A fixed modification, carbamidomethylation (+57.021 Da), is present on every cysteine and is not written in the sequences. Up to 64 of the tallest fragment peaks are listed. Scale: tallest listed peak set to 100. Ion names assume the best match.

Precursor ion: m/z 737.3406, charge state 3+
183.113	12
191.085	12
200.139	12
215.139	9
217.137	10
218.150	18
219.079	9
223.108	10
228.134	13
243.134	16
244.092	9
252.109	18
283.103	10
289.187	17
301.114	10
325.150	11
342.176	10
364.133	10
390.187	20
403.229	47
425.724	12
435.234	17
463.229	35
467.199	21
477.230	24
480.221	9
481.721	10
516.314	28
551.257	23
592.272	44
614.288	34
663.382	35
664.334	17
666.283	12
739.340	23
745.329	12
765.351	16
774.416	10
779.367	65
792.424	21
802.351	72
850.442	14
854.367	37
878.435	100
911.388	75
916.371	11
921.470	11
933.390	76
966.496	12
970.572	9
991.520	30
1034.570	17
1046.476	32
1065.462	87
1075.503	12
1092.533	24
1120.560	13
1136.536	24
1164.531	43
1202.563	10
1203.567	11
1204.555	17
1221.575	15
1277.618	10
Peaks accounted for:
215.139 int(TI)
252.109 int(HN)
435.234 a4
463.229 b4
467.199 y8²⁺
477.230 y4
592.272 b5
614.288 y5
739.340 b6
745.329 y6
802.351 y7
854.367 b7
911.388 b8
916.371 y8-NH3
933.390 y8
1046.476 y9
1065.462 b10
1136.536 a11
1164.531 b11
1202.563 y11
1203.567 y11 isotope
1277.618 b12
ID: [Gln->pyro-Glu]-QTIHEFDGPGVIMGMHNTDK
Reliability: 0.99
Could also be: none close
Mods: cyclisation to pyroglutamate on the N-terminus | Calculated monoisotopic mass: 2208.9932 Da | Matched intensity: 48% | Source protein: Isocitrate dehydrogenase [NADP] (Cthe_0285, A3DC45) | Protein positions: 166-185 | Species: Acetivibrio thermocellus
Probable second peptide in the scan: LGEHNIDVLEGNEQFINAAK, charge 3, m/z 737.71; its peaks: y2 218.150, y3 289.187, y4 403.229, y5 516.314, b5 551.257, y6 663.382, b7 779.367, b8 878.435, b9 991.520, b10 1120.560

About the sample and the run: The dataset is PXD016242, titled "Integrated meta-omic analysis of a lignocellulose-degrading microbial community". Digestion enzyme: trypsin. Acquisition: HCD on Q Exactive.